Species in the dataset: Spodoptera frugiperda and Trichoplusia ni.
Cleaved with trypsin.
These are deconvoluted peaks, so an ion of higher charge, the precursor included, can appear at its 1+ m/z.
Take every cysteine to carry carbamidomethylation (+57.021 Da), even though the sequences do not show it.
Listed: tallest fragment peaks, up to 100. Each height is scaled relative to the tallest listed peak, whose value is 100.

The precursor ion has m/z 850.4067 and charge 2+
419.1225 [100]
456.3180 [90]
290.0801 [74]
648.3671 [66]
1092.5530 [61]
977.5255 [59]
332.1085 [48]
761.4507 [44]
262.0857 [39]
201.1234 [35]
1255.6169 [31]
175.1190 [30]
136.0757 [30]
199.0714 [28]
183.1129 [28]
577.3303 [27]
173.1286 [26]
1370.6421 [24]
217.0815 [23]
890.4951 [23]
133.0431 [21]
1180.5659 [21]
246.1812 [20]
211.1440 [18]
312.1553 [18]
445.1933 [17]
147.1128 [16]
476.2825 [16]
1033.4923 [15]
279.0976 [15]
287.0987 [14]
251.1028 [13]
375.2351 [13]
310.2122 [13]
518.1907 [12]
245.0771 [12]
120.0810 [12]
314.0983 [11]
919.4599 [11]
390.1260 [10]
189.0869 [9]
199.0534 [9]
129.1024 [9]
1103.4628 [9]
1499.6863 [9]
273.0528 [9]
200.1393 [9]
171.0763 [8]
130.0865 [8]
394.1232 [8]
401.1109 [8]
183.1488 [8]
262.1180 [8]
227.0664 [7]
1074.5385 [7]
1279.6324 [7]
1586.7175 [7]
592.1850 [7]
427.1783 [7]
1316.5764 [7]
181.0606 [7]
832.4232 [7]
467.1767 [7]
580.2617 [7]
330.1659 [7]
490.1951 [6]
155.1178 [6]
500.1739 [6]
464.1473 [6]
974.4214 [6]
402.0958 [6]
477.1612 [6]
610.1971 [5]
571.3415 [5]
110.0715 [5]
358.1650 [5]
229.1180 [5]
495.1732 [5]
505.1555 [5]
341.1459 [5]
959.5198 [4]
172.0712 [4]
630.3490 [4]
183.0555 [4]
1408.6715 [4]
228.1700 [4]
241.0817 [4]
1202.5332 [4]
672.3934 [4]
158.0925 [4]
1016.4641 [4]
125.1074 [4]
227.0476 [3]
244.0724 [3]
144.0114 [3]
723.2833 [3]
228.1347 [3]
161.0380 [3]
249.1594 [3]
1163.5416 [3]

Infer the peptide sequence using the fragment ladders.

Neutral precursor mass: 1698.799 Da, from m/z 850.4067 at charge 2+.

y series from the C-terminal end, starting value H2O + H+ (19.018):
y1 175.1190: +156.1012 = R
y3 375.2351: +200.1161 = a gap (could be L/I + S, or T + V, in either order)
y4 476.2825: +101.0474 = T
y5 577.3303: +101.0478 = T
y6 648.3671: +71.0368 = A
y7 761.4507: +113.0836 = L/I
y8 890.4951: +129.0444 = E
y9 977.5255: +87.0304 = S
y10 1092.5530: +115.0275 = D
y11 1255.6169: +163.0639 = Y
y12 1370.6421: +115.0252 = D
y13 1499.6863: +129.0442 = E
y14 1586.7175: +87.0312 = S
From the final y ion to the whole peptide (MH+): 113.09 = L/I

b series, read from the N-terminus, beginning at a proton (1.007):
b2 201.1234: +200.1161 = a gap (could be L/I + S, or T + V, in either order)
b3 330.1659: +129.0425 = E
b4 445.1933: +115.0274 = D
b6 723.2833: +278.0900 = a gap (could be D + Y, or F + M, or M + M(+15.99), in either order)

The steps fix LSEDYDSELATT<200.1161>R, where a mass stands for residues that they leave open. L = Leu or Ile.

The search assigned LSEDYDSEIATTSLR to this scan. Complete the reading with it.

200.1161 Da is SL, whose residues add up to 200.116.
Peptide mass: 1698.795 Da (calculated).

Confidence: 0.99
Fragment ions: 136.0757 immonium Y, 158.0925 y1-NH3, 173.1286 a2, 175.1190 y1, 183.1129 b2-H2O, 201.1234 b2, 312.1553 b3-H2O, 314.0983 int SED-H2O, 330.1659 b3, 332.1085 int SED, 375.2351 y3, 394.1232 int DYD, 427.1783 b4-H2O, 445.1933 b4, 476.2825 y4, 495.1732 int SEDY, 577.3303 y5, 648.3671 y6, 723.2833 b6, 761.4507 y7, 890.4951 y8, 959.5198 y9-H2O, 977.5255 y9, 1074.5385 y10-H2O, 1092.5530 y10, 1255.6169 y11, 1370.6421 y12, 1499.6863 y13, 1586.7175 y14